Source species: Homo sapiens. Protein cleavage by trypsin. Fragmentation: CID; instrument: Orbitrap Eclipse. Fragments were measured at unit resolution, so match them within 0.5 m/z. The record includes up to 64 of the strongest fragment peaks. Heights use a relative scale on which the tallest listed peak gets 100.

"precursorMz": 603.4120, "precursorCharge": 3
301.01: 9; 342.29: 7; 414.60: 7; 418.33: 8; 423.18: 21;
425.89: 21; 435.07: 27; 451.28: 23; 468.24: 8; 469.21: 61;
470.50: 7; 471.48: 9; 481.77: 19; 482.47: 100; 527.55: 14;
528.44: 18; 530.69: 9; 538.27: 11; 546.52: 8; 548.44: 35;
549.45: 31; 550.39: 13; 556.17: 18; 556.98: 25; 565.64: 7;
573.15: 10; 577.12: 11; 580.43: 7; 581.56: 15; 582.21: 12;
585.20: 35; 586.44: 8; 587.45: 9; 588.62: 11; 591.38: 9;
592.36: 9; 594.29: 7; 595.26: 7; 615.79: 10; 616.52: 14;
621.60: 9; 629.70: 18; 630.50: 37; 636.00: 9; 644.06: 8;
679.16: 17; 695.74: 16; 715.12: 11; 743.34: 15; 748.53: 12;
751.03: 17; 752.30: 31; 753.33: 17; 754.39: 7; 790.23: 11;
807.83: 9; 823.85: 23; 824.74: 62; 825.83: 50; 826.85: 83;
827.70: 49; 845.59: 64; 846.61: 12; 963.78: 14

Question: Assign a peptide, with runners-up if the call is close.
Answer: [+304.2071]-LK[+304.2071]LPPLSK[+304.2071]
P(correct): 95%
Close rivals: none close

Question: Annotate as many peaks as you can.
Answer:
  418.33 b1+
  423.18 y5++
  425.89 b2++
  451.28 y1+
  482.47 b3++
  538.27 y2+
  636.00 b6++
  748.53 y4+
  845.59 y5+
  846.61 y5+ isotope
  963.78 b3+

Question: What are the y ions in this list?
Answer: y1, y2, y4 and y5.

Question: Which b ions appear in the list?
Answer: b1, b2, b3 and b6.

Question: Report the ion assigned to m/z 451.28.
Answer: The peak at m/z 451.28 belongs to y1+, i.e. the last residue (K), charge 1+.

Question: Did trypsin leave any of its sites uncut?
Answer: missed=1; after K2.